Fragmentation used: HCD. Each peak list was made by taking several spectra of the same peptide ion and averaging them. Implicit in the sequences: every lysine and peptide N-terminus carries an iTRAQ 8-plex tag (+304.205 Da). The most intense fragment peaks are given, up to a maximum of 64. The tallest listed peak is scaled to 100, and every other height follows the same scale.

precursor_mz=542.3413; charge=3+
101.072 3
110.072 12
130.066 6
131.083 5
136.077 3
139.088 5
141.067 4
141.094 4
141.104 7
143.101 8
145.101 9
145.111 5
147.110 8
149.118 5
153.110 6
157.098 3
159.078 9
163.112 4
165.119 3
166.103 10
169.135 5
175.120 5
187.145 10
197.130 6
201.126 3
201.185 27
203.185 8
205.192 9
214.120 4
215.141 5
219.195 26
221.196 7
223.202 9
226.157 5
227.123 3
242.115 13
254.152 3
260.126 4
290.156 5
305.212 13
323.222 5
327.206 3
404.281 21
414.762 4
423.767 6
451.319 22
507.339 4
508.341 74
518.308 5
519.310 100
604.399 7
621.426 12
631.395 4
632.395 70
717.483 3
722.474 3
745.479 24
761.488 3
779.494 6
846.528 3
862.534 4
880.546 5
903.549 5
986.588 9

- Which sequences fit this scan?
  VDIITGTLGK
Est. probability: 99%

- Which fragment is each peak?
  519.310,b2
508.341,y2
632.395,b3
745.479,b4
451.319,y1
404.281,b1
242.115,internal TGT-H2O
305.212,whole tag
621.426,y3
187.145,internal IT-CO
986.588,b7-H2O
159.078,internal TG
604.399,a3
779.494,y5
197.130,internal IT-H2O
215.141,internal IT
131.083,internal TG-CO
903.549,b6
880.546,y6
862.534,y6-H2O
260.126,internal TGT
141.067,internal TG-H2O
722.474,y4
846.528,b5
761.488,y5-H2O
717.483,a4

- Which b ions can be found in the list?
  b1, b2, b3, b4, b5 and b6.

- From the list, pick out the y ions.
  y1, y2, y3, y4, y5 and y6.

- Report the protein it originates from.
  2-amino-3-ketobutyrate coenzyme A ligase (kbl, P0AB77), residues 235 to 244.

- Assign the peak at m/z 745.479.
  m/z 745.479: b4, the first 4 residues (VDII), charge 1+.